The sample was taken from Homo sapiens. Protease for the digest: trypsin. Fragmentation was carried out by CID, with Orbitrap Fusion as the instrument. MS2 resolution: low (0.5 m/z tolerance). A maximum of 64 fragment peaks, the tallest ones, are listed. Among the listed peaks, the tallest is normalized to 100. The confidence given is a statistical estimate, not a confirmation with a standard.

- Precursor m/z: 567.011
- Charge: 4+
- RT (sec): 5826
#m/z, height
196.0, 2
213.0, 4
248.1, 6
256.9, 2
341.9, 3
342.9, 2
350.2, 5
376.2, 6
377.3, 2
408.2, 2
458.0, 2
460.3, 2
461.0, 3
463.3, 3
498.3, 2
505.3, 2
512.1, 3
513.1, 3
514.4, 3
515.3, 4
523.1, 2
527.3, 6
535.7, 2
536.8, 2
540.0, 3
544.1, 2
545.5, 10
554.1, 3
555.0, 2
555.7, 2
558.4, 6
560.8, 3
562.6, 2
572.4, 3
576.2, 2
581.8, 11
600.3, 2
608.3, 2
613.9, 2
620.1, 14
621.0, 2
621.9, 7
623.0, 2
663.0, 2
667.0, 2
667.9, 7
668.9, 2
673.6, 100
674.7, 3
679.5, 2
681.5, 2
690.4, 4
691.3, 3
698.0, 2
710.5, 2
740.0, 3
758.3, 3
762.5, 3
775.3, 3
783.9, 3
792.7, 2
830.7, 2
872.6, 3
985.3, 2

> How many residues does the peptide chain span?
Its length is 16 residues.

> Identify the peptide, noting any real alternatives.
{"SC[Carbamidomethyl]C[Carbamidomethyl]DYSLHVDISEWHK[TMT6plex]": "almost certain"}

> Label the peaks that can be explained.
- 248.1: b(2)+
- 376.2: y(1)+
- 377.3: y(1)+ isotope
- 408.2: b(3)+
- 523.1: b(4)+
- 581.8: y(12)+++
- 620.1: y(13)+++
- 621.9: y(8)++
- 673.6: y(14)+++
- 681.5: y(3)-H2O+
- 690.4: y(9)++

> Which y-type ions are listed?
y1, y8, y9, y12, y13 and y14.

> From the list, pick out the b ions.
b2, b3 and b4.

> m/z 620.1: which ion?
m/z: 620.1 | Ion: y(13)+++ | Description: the last 13 residues (DYSLHVDISEWHK), charge 3+